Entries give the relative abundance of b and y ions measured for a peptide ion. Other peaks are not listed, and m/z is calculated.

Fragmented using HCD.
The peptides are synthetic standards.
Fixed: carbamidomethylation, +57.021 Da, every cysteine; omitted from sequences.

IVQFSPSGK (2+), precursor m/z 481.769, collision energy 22
147.113	1	y1
194.613	1	y4²⁺
204.134	2	y2
213.160	75	b2
238.129	1	y5²⁺
291.166	2	y3
341.218	27	b3
375.693	57	y7²⁺
388.219	16	y4
425.227	20	y8²⁺
475.251	17	y5
488.287	3	b4
575.319	2	b5
622.320	47	y6
672.372	1	b6
750.378	100	y7
759.404	1	b7
849.446	11	y8

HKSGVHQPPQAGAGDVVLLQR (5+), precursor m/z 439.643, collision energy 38
175.119	52	y1
258.805	3	b7³⁺
265.176	3	y4²⁺
266.161	9	b2
303.178	31	y2
323.675	10	b6²⁺
353.193	6	b3
366.193	10	b10³⁺
387.704	35	b7²⁺
416.262	77	y3
436.230	29	b8²⁺
484.757	7	b9²⁺
529.346	100	y4
548.786	23	b10²⁺
584.305	8	b11²⁺
612.815	20	b12²⁺
628.414	20	y5
631.343	4	b19³⁺
646.342	14	b6
648.334	4	b13²⁺
727.482	5	y6
734.358	14	b15²⁺
774.401	32	b7
899.531	4	y8

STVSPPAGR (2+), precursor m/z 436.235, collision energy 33
175.119	6	y1
189.087	22	b2
200.619	3	y4²⁺
232.140	1	y2
249.145	37	y5²⁺
288.155	5	b3
292.661	2	y6²⁺
303.178	2	y3
375.187	4	b4
400.230	31	y4
497.283	90	y5
584.315	100	y6
683.383	40	y7

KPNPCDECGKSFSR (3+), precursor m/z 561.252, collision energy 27
175.119	4	y1
226.155	14	b2
262.151	3	y2
312.677	4	y5²⁺
340.198	10	b3
341.188	7	y6²⁺
356.658	1	b6²⁺
409.219	7	y3
421.203	33	y7²⁺
485.724	42	y8²⁺
496.251	44	y4
543.238	4	y9²⁺
593.753	5	b10²⁺
597.281	3	b5
623.253	7	y10²⁺
624.346	5	y5
637.269	5	b11²⁺
671.779	100	y11²⁺
681.368	18	y6
710.803	1	b12²⁺
712.308	30	b6
728.801	37	y12²⁺
754.319	2	b13²⁺
777.327	74	y13²⁺
841.351	19	b7
970.441	3	y8
1001.382	4	b8
1058.403	7	b9
1085.468	2	y9
1342.551	5	y11

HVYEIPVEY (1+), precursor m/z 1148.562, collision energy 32
237.135	64	b2
311.124	3	y2
400.198	19	b3
507.245	18	y4
529.241	100	b4
620.329	4	y5
642.325	49	b5
838.446	3	b7
967.488	4	b8

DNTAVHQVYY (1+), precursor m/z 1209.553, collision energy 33
182.081	1	y1
230.077	7	b2
331.125	16	b3
345.145	6	y2
402.162	50	b4
501.230	30	b5
572.271	4	y4
638.289	78	b6
709.330	38	y5
766.348	100	b7
808.399	2	y6
865.416	44	b8
879.436	1	y7
980.484	1	y8
1028.480	11	b9
1094.526	1	y9

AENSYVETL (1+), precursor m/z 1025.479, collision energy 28
315.130	100	b3
362.192	33	y3
402.162	87	b4
565.225	84	b5
664.294	90	b6
793.336	52	b7

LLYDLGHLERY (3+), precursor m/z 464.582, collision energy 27
182.081	15	y1
227.175	16	b2
338.182	3	y2
359.188	5	y5²⁺
387.698	8	y6²⁺
444.240	22	y7²⁺
467.225	5	y3
501.754	37	y8²⁺
580.309	8	y4
583.285	100	y9²⁺
639.828	23	y10²⁺
717.368	5	y5
774.389	16	y6
887.473	5	y7
1002.500	10	y8